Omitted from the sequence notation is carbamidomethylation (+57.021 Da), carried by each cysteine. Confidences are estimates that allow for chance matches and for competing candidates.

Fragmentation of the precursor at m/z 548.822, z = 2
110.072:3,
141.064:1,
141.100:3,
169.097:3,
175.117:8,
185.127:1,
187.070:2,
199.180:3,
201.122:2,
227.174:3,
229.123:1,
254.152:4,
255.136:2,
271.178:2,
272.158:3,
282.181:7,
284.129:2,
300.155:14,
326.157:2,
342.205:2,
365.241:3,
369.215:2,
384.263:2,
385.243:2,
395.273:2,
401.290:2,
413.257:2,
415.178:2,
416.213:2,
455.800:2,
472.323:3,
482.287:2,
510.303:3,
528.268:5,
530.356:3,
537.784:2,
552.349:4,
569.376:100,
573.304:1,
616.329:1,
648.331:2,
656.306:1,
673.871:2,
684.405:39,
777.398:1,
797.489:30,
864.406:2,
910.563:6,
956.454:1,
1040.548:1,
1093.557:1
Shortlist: {"ADIIDPALLR": "75%", "ADILDPALLR": "25%"}
These differ only by I and L, which have the same mass.
Assigned peaks for the leading candidate: internal PA = 169.097 | y1 = 175.117 | internal AL = 185.127 | b2 = 187.070 | internal II-CO = 199.180 | internal II = 227.174 | y2-NH3 = 271.178 | a3 = 272.158 | internal PAL = 282.181 | b3 = 300.155 | y3-NH3 = 384.263 | y3 = 401.290 | y4 = 472.323 | b5 = 528.268 | y5-NH3 = 552.349 | y5 = 569.376 | y6 = 684.405 | y7 = 797.489 | y8 = 910.563

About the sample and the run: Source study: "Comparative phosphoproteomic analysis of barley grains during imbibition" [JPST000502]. Experimental condition: organism: Hordeum vulgare; strain: Golden Promise; material: embryo; extract: phosphopeptide enrichment (HAMMOC, titania). The peptides result from digestion with trypsin. Instrument | TripleTOF 5600.